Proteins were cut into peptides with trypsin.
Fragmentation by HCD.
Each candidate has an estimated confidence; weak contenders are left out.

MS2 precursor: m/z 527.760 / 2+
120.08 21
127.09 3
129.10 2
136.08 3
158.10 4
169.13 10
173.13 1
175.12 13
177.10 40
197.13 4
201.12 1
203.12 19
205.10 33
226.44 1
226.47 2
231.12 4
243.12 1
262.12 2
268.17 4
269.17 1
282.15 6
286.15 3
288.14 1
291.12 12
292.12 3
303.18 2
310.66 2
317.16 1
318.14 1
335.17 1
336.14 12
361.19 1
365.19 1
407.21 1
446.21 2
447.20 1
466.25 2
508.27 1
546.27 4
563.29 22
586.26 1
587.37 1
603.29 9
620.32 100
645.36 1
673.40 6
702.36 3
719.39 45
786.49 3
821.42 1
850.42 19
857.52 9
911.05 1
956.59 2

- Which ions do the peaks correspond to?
  175.12 is y(1) | 303.18 is y(2) | 466.25 is y(3) | 563.29 is y(4) | 282.15 is y(4)^2 | 620.32 is y(5) | 310.66 is y(5)^2 | 719.39 is y(6) | 850.42 is y(7) | 205.10 is b(2) | 336.14 is b(3) | 286.15 is y(2)-NH3 | 546.27 is y(4)-NH3 | 603.29 is y(5)-NH3 | 702.36 is y(6)-NH3 | 177.10 is a(2) | 203.12 is int(MV-CO) | 231.12 is int(MV) | 288.14 is int(MVG) | 318.14 is int(GPY) | 446.21 is int(GPYQ) | 120.08 is imm. F | 136.08 is imm. Y

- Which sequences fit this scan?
  GFMVGPYQR, probability 99%

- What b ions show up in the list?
  b2 and b3.

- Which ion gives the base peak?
  Peak m/z 620.32 -> y(5): the last 5 residues (GPYQR), charge 1+.